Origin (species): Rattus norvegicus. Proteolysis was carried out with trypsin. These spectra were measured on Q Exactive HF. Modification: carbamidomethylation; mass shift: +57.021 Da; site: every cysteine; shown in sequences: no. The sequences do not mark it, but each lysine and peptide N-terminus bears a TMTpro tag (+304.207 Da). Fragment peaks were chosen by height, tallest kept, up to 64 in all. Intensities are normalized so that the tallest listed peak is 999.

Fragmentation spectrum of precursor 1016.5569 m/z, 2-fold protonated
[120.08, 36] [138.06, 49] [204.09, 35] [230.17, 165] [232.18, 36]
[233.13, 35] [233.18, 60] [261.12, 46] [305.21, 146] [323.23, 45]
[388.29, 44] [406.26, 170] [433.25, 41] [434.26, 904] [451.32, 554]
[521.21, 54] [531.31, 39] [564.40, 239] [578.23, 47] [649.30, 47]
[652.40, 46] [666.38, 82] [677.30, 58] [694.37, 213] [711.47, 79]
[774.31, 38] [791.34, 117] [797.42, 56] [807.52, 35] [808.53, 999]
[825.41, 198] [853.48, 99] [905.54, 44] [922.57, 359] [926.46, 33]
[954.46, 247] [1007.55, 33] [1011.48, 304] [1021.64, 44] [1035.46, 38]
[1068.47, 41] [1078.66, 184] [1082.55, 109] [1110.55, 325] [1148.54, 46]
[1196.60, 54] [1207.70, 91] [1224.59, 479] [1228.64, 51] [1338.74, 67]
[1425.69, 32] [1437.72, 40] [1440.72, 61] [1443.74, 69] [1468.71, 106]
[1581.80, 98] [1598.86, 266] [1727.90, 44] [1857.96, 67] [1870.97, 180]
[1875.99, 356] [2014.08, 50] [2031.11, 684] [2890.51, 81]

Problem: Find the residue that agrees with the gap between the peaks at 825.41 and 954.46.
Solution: The observed gap, 129.05, agrees with the residue mass of glutamate (E), 129.04.

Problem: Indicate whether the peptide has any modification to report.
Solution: No, there is none to report.

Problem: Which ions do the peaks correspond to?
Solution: {"immonium F": 120.08, "int(PY-CO)": 233.13, "int(PY)": 261.12, "intact tag": 305.21, "a1+": 406.26, "b1+": 434.26, "y1+": 451.32, "int(PYME)": 521.21, "b2+": 531.31, "y2+": 564.40, "int(PYMEG)": 578.23, "a3+": 666.38, "int(PYMEGV)": 677.30, "b3+": 694.37, "y3+": 711.47, "a4+": 797.42, "y4+": 808.53, "b4+": 825.41, "y5-NH3+": 905.54, "y5+": 922.57, "a5+": 926.46, "b5+": 954.46, "precursor-H2O++": 1007.55, "b6+": 1011.48, "y6+": 1021.64, "y7+": 1078.66, "a7+": 1082.55, "b7+": 1110.55, "a8+": 1196.60, "y8+": 1207.70, "b8+": 1224.59, "y9+": 1338.74, "a10+": 1440.72, "b10+": 1468.71, "b11+": 1581.80, "y11+": 1598.86}

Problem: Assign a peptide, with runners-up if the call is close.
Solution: EPYMEGVNPFIK
Certainty: 0.99

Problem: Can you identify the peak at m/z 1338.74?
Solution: For m/z 1338.74, the assignment is y9+: the last 9 residues (MEGVNPFIK), charge 1+.

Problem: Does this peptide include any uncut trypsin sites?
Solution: Zero.

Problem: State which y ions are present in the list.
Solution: y1, y2, y3, y4, y5, y6, y7, y8, y9 and y11.